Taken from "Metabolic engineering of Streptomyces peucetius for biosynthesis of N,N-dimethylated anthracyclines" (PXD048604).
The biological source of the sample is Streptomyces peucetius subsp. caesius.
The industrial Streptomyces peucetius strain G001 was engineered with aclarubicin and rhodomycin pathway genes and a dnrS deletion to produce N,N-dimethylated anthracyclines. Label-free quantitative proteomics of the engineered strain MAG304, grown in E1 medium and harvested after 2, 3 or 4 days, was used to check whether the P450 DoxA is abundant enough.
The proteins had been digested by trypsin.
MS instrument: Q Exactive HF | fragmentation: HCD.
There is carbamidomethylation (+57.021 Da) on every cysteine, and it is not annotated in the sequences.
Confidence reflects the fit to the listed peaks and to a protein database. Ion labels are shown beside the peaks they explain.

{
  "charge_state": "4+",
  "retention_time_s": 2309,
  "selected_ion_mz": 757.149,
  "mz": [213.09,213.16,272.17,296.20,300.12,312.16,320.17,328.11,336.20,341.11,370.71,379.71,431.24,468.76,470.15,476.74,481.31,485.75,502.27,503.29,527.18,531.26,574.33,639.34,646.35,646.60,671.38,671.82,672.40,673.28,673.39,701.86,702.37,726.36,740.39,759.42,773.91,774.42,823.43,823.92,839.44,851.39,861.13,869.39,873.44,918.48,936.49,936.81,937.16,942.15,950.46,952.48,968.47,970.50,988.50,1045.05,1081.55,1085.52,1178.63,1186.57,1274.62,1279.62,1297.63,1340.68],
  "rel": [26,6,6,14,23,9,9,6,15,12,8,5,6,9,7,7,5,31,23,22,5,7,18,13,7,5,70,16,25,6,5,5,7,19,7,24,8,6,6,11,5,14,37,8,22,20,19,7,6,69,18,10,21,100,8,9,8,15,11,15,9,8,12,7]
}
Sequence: unidentified
Measured neutral mass: 3024.567 Da